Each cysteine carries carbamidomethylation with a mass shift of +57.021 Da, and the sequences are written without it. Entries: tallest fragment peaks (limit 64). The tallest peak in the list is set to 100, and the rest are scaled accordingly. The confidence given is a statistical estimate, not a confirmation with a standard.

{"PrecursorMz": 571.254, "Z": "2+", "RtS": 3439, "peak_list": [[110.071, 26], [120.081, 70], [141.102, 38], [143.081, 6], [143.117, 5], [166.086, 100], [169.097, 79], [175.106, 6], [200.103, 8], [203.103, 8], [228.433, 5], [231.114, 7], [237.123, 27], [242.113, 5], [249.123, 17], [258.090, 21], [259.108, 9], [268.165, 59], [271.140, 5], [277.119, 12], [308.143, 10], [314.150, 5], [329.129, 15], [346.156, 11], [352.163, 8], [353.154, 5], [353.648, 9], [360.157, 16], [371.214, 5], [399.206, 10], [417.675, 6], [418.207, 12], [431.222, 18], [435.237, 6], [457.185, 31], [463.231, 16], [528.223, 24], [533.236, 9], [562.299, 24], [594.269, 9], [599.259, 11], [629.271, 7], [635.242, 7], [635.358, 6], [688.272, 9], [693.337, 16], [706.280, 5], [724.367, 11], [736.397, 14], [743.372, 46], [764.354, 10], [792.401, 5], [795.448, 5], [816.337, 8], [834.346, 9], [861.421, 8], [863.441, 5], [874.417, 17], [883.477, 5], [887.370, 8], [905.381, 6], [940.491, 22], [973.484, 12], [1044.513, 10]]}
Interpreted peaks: imm(F) at 120.081, y1 at 166.086, y2 at 237.123, a2 at 249.123, b2-H2O at 259.108, int. AQA at 271.140, b2 at 277.119, int. PCA at 329.129, b3-H2O at 360.157, y4-H2O at 418.207, int. PCAQ at 457.185, int. PCAQA at 528.223, int. PCAQAA at 599.259, b5 at 635.242, b6-H2O at 688.272, b6 at 706.280, y7 at 764.354, b7-H2O at 816.337, b7 at 834.346, b8-H2O at 887.370, b8 at 905.381
Potential peptides:
1. EFTPCAQAAF (secure, 99%)
Modified residues: only the fixed ones; Calculated monoisotopic mass: 1140.4910 Da; Backbone bonds with an ion: 7 of 9; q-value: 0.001; Measured neutral mass: 1140.493 Da; Specificity: one end was not made by the enzyme; Stretches of unproven order: E1-F2, P4-C5

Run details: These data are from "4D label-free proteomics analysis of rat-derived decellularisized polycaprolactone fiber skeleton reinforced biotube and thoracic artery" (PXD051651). The sample is from Rattus norvegicus. The study profiles the proteins in two decellularized rat-derived scaffolds to judge their capacity to induce vascular regeneration as vascular grafts. It compares a decellularized polycaprolactone fiber skeleton reinforced biotube with decellularized thoracic artery using label-free proteomics. Digestion of the proteins employed trypsin. Instrument: Orbitrap Fusion (fragmentation by HCD).